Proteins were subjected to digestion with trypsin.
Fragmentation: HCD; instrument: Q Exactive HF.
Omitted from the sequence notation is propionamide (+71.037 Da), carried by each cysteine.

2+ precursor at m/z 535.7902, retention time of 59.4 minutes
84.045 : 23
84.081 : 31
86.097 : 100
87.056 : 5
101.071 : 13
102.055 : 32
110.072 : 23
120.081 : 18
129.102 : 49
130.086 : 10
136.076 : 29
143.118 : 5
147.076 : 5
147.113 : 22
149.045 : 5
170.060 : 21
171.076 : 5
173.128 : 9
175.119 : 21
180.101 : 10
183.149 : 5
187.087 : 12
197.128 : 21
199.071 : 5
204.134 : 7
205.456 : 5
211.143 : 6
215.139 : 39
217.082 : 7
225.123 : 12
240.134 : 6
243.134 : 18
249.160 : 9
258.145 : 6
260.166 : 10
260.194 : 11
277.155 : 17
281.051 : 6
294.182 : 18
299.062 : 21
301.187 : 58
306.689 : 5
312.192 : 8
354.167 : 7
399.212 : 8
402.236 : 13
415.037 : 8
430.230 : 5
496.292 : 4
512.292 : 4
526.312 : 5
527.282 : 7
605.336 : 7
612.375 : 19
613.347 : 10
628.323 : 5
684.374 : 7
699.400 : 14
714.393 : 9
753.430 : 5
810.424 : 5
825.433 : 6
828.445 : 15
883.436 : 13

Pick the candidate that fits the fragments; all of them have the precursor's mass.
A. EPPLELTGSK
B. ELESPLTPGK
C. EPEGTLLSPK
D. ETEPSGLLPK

ELESPLTPGK, option B. How many b and y ions does each candidate match? 1 for A, 9 for B, 1 for C and 1 for D.

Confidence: very high
Annotation: immonium E-18 = 84.045 | immonium K-17 = 84.081 | immonium L/I = 86.097 | a1 = 102.055 | y1-18 = 129.102 | y1-17 = 130.086 | y1 = 147.113 | int PL-28 = 183.149 | int ES-18 = 199.071 | y2 = 204.134 | int PL = 211.143 | a2 = 215.139 | int ES = 217.082 | b2-18 = 225.123 | b2 = 243.134 | y5-18(2+) = 249.160 | int PLT-18 = 294.182 | y3 = 301.187 | y6(2+) = 306.689 | int PLT = 312.192 | b3-18 = 354.167 | y4 = 402.236 | precursor-17(2+) = 527.282 | y6 = 612.375 | y7 = 699.400 | y8 = 828.445